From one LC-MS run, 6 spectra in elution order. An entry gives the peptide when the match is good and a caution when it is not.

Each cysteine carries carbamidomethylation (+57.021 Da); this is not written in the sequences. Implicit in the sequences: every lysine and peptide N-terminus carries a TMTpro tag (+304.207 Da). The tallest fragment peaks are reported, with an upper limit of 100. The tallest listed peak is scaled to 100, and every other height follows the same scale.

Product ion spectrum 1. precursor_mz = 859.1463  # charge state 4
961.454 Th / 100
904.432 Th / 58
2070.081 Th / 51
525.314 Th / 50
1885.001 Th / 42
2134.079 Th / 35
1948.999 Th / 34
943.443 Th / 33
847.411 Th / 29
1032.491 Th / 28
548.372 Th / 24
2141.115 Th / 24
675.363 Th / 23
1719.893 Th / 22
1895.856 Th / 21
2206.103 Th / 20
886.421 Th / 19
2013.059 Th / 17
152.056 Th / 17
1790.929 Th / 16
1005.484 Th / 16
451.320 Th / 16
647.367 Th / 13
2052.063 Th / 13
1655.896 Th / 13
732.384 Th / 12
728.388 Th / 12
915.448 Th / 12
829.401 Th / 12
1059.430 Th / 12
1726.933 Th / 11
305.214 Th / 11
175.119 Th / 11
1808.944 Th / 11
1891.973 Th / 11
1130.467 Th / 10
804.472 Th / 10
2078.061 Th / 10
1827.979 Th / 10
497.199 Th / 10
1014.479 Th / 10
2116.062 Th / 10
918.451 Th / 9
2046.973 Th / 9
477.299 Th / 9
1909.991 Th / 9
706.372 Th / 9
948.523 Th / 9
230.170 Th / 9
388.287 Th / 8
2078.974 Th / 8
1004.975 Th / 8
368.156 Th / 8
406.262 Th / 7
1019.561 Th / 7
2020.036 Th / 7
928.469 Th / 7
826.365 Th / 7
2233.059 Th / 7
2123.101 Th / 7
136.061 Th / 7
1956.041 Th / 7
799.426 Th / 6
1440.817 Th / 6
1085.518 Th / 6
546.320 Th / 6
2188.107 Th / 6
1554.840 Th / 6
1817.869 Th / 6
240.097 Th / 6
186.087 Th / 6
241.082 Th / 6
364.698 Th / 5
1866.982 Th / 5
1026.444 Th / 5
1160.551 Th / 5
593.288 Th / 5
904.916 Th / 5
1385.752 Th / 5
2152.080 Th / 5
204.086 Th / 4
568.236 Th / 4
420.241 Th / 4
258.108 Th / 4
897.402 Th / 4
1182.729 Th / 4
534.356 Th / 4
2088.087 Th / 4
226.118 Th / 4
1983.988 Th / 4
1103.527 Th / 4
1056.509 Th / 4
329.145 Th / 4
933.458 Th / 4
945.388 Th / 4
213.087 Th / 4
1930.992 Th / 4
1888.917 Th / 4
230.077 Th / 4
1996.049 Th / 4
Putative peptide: TAS[+79.9663]EGDGGAAGGAGTAGGRPM[+15.9949]SVAGSPLS[+79.9663]PGPVR with an M+1 precursor [80%]; TAS[+79.9663]EGDGGAAGGAGTAGGRPM[+15.9949]SVAGS[+79.9663]PLSPGPVR with an M+1 precursor [15%]
The doubt is over which residue is modified.
Ion assignments, assuming the first:
961.454	b8-H3PO4
904.432	b7-H3PO4
525.314	y5
2134.079	y24-H3PO4
1948.999	y21-H3PO4
847.411	b6-H3PO4
1032.491	b9-H3PO4
675.363	b4-H3PO4
1719.893	y18-H3PO4
1790.929	y19-H3PO4
732.384	b5-H3PO4
1059.430	b8
305.214	cleaved tag
175.119	y1
1891.973	y20-H3PO4
1130.467	b9
804.472	y8-H3PO4
2046.973	y21
477.299	b2
948.523	y10-H3PO4
406.262	b1
1019.561	y11-H3PO4
2020.036	y22-H3PO4
546.320	b3-H3PO4
1817.869	y18
186.087	int GGA
1160.551	b11-H3PO4
1103.527	b10-H3PO4
945.388	b6
1888.917	y19
230.077	int GDG

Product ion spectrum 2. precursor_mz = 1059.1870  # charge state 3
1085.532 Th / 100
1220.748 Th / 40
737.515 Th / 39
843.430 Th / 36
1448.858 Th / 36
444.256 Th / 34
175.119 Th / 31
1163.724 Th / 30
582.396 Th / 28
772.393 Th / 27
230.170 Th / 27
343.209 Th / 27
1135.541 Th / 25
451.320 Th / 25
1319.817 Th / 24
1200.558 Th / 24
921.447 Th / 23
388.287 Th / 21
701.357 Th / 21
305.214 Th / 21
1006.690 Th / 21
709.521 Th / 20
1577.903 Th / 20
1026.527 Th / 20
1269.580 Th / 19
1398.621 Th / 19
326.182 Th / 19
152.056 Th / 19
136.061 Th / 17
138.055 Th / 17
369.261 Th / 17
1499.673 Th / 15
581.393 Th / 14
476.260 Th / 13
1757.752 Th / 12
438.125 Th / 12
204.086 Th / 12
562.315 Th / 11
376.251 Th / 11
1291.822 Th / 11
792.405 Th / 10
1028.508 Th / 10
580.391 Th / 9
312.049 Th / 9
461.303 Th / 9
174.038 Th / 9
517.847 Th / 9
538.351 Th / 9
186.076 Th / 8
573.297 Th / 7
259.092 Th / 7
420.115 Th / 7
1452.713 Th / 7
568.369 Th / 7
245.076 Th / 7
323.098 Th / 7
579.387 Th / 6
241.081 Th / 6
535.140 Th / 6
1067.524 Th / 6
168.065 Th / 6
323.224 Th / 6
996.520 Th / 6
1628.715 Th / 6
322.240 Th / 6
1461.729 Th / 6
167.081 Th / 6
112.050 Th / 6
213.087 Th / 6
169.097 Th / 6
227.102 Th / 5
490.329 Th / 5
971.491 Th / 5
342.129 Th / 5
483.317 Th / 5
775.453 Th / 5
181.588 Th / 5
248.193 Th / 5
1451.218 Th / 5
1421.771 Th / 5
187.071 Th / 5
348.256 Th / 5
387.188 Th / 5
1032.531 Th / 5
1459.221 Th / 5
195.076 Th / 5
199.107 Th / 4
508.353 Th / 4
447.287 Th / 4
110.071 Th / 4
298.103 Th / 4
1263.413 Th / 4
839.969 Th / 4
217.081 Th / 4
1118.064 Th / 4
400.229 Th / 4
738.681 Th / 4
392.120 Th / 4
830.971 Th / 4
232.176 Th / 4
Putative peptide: KPSLEGVEETES[+79.9663]N[+0.9840]GGQAAQETPAR with an M+1 precursor [90%]
Ion assignments:
1085.532	y11
1220.748	b6
737.515	b1
843.430	y8
1448.858	b8
444.256	y4
175.119	y1
1163.724	b5
772.393	y7
343.209	y3
1319.817	b7
1200.558	y12
701.357	y6
305.214	cleaved tag
709.521	a1
1577.903	b9
1269.580	y13-H3PO4
1398.621	y14-H3PO4
326.182	y3-NH3
369.261	b1 2+
1499.673	y15-H3PO4
1757.752	y17-H3PO4
1291.822	a7
1028.508	y10
461.303	b3 2+
517.847	b4 2+
573.297	y5
259.092	int EE
241.081	int EE-H2O
1067.524	y11-H2O
996.520	b13-H3PO4 2+
1628.715	y16-H3PO4
169.097	int PA
971.491	y9
187.071	int EG
387.188	int SLEG
199.107	int TP
830.971	b10-H2O 2+

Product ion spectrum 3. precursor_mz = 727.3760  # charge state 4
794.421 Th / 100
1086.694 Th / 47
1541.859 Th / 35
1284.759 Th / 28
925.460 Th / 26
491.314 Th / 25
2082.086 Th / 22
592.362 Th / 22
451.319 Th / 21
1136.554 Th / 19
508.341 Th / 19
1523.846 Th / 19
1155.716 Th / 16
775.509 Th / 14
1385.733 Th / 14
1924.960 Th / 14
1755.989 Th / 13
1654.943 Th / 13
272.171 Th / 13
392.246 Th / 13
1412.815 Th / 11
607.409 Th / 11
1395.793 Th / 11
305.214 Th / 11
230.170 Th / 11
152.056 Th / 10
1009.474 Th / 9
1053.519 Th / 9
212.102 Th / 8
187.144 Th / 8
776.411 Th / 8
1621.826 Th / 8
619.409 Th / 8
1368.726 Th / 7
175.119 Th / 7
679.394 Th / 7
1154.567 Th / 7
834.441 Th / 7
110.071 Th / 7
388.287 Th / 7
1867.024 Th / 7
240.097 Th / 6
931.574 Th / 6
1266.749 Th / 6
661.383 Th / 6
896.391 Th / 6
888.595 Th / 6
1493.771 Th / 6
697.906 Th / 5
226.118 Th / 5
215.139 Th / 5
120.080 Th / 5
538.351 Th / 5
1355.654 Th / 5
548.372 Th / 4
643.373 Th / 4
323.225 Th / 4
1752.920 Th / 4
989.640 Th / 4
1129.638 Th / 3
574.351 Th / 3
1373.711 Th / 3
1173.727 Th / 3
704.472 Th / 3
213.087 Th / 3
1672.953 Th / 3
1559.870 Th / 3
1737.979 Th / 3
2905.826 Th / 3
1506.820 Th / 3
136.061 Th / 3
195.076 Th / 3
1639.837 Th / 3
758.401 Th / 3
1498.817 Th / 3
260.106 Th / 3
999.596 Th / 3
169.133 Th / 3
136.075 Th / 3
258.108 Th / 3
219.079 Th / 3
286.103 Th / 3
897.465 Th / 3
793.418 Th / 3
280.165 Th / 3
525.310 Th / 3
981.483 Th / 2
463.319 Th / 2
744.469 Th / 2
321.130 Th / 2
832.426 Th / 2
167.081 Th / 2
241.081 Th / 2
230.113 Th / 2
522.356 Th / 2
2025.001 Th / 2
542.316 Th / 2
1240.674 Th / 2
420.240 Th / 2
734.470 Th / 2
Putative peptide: SVTSDMQTIEQES[+79.9663]PTLAKPR [99%]
Specificity: one end was not made by the enzyme
Ion assignments:
794.421	b5
1086.694	y7
1541.859	y11-H3PO4
1284.759	y9-H3PO4
925.460	b6
491.314	b2
592.362	b3
1136.554	b8-H2O
1155.716	y8-H3PO4
775.509	y4
1755.989	y13-H3PO4
1654.943	y12-H3PO4
272.171	y2
392.246	b1
1412.815	y10-H3PO4
305.214	cleaved tag
1053.519	b7
212.102	int QT-H2O
187.144	int TI-CO
776.411	b5-H2O
1621.826	y11-H2O
175.119	y1
679.394	b4
1154.567	b8
240.097	int EQ-H2O
661.383	b4-H2O
888.595	y5
1493.771	y10-NH3
215.139	int TI
1752.920	y12
989.640	y6
574.351	b3-H2O
704.472	y3
1639.837	y11
260.106	int MQ
258.108	int EQ
897.465	a6
463.319	a2
230.113	int QT

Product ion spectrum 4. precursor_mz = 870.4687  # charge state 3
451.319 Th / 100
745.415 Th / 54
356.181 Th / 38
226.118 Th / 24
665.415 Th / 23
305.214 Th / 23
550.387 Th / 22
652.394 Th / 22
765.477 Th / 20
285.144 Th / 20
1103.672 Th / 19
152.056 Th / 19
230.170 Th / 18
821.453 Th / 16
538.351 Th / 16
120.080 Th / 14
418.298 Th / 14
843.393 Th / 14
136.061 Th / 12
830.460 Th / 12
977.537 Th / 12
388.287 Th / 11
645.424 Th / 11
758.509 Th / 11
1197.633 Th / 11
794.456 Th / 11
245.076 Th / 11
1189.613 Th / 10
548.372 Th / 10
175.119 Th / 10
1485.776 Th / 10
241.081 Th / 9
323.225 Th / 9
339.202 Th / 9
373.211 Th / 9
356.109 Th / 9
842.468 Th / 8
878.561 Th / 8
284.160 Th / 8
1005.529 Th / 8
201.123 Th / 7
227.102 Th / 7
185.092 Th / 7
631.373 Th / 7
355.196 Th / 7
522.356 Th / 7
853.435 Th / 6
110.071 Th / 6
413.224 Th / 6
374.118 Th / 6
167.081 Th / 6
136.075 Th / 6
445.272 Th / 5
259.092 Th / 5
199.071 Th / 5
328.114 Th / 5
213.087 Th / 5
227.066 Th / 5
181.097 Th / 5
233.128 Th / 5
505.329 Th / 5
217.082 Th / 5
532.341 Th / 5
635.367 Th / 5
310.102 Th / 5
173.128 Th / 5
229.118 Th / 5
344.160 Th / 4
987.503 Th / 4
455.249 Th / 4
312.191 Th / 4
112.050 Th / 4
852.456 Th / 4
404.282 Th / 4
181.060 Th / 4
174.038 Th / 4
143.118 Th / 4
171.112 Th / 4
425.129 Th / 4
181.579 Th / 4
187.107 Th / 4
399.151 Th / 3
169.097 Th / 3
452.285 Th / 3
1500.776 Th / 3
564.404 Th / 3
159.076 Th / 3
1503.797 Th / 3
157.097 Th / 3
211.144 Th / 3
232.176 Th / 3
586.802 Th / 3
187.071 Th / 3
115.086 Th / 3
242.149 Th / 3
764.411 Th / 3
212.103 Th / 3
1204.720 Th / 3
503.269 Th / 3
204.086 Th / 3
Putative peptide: LSGS[+79.9663]NPYTTVTPQIINSK with an M+1 precursor [98%]
Ion assignments:
451.319	y1
745.415	b5-H3PO4
305.214	cleaved tag
652.394	y3
765.477	y4
1103.672	y7
538.351	y2
418.298	b1
843.393	b5
339.202	int PQI
842.468	b6-H3PO4
878.561	y5
1005.529	b7-H3PO4
631.373	b4-H3PO4
136.075	immonium Y
505.329	b2
635.367	y3-NH3
452.285	int PQII
1204.720	y8

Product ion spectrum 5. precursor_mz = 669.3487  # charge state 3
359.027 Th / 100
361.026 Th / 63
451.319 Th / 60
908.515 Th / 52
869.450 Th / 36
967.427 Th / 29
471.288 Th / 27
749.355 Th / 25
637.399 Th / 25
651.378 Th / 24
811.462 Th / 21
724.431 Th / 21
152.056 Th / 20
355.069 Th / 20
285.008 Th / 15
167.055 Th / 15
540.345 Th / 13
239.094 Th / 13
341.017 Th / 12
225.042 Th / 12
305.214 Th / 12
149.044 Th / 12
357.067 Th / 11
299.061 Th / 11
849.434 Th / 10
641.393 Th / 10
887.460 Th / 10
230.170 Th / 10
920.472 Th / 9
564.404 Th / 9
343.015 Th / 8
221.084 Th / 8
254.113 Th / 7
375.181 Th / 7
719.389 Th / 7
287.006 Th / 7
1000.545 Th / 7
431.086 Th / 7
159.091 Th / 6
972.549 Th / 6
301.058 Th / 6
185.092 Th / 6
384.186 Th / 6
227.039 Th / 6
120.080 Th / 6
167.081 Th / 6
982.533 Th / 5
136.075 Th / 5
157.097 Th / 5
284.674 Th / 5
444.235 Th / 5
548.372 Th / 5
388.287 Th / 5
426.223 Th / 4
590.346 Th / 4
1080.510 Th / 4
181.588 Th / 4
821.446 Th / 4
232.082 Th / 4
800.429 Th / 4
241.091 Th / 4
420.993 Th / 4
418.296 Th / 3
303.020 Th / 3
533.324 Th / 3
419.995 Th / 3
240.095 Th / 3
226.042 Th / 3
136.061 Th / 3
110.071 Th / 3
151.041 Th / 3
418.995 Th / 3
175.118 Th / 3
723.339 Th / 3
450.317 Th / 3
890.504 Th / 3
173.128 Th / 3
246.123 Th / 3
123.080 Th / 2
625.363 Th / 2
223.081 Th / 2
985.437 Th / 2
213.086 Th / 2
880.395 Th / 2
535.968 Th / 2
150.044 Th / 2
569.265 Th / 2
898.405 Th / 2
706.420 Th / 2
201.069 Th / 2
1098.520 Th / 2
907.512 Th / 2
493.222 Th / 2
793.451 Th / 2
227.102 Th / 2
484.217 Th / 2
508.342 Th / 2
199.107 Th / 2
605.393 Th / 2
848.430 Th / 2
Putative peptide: PS[+79.9663]PTMSLPSSWK [99%]
Specificity: one end was not made by the enzyme
Ion assignments:
451.319	y1
908.515	y5
967.427	b6-H2O
471.288	b2-H3PO4
749.355	b4-H2O
637.399	y2
811.462	y4
724.431	y3
305.214	cleaved tag
887.460	b6-H3PO4
719.389	y10 2+
1000.545	b7-H3PO4
159.091	immonium W
1080.510	b7-H2O
800.429	b5-H3PO4
890.504	y5-H2O
985.437	b6
880.395	b5-H2O
569.265	b2
898.405	b5
706.420	y3-H2O
1098.520	b7
793.451	y4-H2O

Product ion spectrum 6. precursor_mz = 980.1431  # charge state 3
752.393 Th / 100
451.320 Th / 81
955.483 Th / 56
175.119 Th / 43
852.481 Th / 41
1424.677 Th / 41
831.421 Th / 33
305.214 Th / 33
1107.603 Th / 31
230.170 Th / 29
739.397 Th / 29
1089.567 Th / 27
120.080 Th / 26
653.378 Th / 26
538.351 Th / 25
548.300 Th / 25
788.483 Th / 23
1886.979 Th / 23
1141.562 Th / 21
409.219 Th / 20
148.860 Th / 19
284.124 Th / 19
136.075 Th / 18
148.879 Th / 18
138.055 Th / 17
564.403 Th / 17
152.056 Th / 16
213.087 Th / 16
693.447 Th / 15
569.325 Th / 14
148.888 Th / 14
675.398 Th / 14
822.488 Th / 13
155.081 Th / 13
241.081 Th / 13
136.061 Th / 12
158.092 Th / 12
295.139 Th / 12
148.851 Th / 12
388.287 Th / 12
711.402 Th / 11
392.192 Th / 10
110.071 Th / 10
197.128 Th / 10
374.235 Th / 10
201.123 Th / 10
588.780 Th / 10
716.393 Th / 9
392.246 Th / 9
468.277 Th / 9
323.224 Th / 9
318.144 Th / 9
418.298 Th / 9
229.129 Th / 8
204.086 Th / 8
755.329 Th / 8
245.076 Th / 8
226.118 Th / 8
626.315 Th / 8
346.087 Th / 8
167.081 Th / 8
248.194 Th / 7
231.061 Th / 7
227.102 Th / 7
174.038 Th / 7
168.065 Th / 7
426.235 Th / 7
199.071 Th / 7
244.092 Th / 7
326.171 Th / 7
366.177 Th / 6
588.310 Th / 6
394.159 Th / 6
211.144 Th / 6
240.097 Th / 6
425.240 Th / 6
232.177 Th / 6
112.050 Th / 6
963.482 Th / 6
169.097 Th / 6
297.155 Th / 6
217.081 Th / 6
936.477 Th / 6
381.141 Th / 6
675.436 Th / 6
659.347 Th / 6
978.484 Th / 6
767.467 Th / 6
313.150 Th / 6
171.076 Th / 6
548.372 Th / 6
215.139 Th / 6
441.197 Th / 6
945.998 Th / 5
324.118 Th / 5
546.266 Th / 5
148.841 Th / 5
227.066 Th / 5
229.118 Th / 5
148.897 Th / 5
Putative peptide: SM[+15.9949]SLIPTS[+79.9663]PQAPGEWPSPEELGAR with an M+1 precursor [80%]; SM[+15.9949]SLIPT[+79.9663]SPQAPGEWPSPEELGAR with an M+1 precursor [10%]
The doubt is over which residue is modified.
Ion assignments, assuming the first:
955.483	y9
175.119	y1
852.481	b5
1424.677	y13
305.214	cleaved tag
739.397	b4
788.483	b5-CH4SO
1141.562	y10
675.398	b4-CH4SO
158.092	y1-NH3
711.402	a4
392.246	b1
229.129	y2-NH3
626.315	b3

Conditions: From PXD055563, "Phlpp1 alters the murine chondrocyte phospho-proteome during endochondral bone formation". In terms of species, the sample is from Mus musculus. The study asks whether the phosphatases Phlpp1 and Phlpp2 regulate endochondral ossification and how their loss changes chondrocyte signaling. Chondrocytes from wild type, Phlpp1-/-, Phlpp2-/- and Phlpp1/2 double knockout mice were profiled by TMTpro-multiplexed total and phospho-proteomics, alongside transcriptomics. Recorded for this sample: material: chondrocytes; extract: phosphopeptide enriched (Fe-NTA); fraction: 07. The protease used was trypsin. Instrument of acquisition: Orbitrap Fusion Lumos.